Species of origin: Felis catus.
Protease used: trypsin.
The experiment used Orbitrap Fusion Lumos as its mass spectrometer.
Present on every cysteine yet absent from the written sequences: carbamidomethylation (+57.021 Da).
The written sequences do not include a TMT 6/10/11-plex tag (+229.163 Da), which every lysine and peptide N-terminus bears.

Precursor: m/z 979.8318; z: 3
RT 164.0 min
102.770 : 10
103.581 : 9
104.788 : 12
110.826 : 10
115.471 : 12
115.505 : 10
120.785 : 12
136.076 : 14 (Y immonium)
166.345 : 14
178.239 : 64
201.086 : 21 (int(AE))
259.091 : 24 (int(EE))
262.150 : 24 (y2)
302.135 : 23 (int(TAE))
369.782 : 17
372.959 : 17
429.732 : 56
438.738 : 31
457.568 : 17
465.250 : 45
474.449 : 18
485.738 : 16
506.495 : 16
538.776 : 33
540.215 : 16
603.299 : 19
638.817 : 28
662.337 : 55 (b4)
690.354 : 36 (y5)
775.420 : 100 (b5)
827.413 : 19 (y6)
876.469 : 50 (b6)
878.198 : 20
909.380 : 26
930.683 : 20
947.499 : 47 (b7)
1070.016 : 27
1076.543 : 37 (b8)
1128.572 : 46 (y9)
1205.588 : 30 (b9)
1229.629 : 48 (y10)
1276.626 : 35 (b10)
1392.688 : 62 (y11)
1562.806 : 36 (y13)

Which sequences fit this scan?
DGPYITAEEAVAVYTTTVHWLESR
Certainty: 99%

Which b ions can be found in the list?
b4, b5, b6, b7, b8, b9 and b10.

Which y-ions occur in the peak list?
y2, y5, y6, y9, y10, y11 and y13.